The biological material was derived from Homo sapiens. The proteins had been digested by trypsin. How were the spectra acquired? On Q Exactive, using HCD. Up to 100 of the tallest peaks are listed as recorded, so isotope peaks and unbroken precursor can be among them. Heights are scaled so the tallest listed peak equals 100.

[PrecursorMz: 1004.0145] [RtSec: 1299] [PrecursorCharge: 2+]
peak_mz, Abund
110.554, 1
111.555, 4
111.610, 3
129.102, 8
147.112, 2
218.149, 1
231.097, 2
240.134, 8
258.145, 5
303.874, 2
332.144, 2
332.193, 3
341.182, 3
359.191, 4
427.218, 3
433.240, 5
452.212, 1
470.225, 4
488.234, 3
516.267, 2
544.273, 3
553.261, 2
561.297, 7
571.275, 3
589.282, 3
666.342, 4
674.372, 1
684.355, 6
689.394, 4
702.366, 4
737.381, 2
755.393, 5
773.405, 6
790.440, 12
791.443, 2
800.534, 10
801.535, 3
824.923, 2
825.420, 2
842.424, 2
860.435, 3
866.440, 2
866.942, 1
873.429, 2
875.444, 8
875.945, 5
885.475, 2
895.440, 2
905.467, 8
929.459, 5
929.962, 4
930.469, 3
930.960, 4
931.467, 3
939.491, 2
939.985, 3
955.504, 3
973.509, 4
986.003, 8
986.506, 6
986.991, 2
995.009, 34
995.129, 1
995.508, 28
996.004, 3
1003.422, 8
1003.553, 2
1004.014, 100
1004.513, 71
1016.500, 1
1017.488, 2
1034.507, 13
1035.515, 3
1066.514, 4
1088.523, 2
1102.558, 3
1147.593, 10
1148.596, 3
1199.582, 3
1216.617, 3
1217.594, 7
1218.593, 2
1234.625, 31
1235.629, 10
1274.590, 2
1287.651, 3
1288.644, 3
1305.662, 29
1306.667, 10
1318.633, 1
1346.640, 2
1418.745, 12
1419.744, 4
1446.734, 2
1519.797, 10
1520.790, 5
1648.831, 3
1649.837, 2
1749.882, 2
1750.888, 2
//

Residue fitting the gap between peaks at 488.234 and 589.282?
A gap of 101.048 fits threonine (T), residue mass 101.048.

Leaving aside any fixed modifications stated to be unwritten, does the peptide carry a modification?
No reportable modification.

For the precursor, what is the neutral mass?
2006.014 Da, calculated as (m/z − 1.00728) × 2.

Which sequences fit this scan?
EKTETLASLEDTKQTNAK, probability 0.99

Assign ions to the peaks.
- y1-H2O, 129.10
- y1, 147.11
- y2, 218.15
- internal-TE, 231.10
- b2-H2O, 240.13
- b2, 258.15
- internal-TET, 332.14
- y3, 332.19
- b3-H2O, 341.18
- b3, 359.19
- y4, 433.24
- b4-H2O, 470.23
- b4, 488.23
- y5-NH3, 544.27
- y5, 561.30
- b5-H2O, 571.28
- b5, 589.28
- a6, 674.37
- b6-H2O, 684.36
- y6, 689.39
- b6, 702.37
- b7-H2O, 755.39
- b7, 773.41
- y7, 790.44
- y7 iso1, 791.44
- y15++, 824.92
- y15++ iso1, 825.42
- b8-H2O, 842.42
- b8, 860.44
- y16-H2O++, 866.44
- y16-H2O++ iso1, 866.94
- y16++, 875.44
- y16++ iso1, 875.95
- b16++, 895.44
- y8, 905.47
- b17++, 930.96
- b17++ iso1, 931.47
- y17++, 939.49
- y17++ iso1, 939.99
- b9-H2O, 955.50
- b9, 973.51
- precursor-H2O++, 995.01
- precursor-H2O++ iso1, 995.51
- precursor-H2O++ iso2, 996.00
- precursor++, 1004.01
- precursor++ iso1, 1004.51
- y9-H2O, 1016.50
- y9-NH3, 1017.49
- y9, 1034.51
- y9 iso1, 1035.52
- b10, 1102.56
- y10, 1147.59
- y10 iso1, 1148.60
- b11-H2O, 1199.58
- y11-H2O, 1216.62
- b11, 1217.59
- b11 iso1, 1218.59
- y11, 1234.63
- y11 iso1, 1235.63
- y12-H2O, 1287.65
- y12-NH3, 1288.64
- y12, 1305.66
- y12 iso1, 1306.67
- b12, 1318.63
- y13, 1418.75
- y13 iso1, 1419.74
- b13, 1446.73
- y14, 1519.80
- y14 iso1, 1520.79
- y15, 1648.83
- y15 iso1, 1649.84
- y16, 1749.88
- y16 iso1, 1750.89

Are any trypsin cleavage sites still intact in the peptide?
The missed-cleavage count is 2, with no cut after K2 and K13.

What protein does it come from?
CAP-Gly domain-containing linker protein 1 (CLIP1, P30622), residues 1101 to 1118.

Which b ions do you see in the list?
b2, b3, b4, b5, b6, b7, b8, b9, b10, b11, b12, b13, b16 and b17.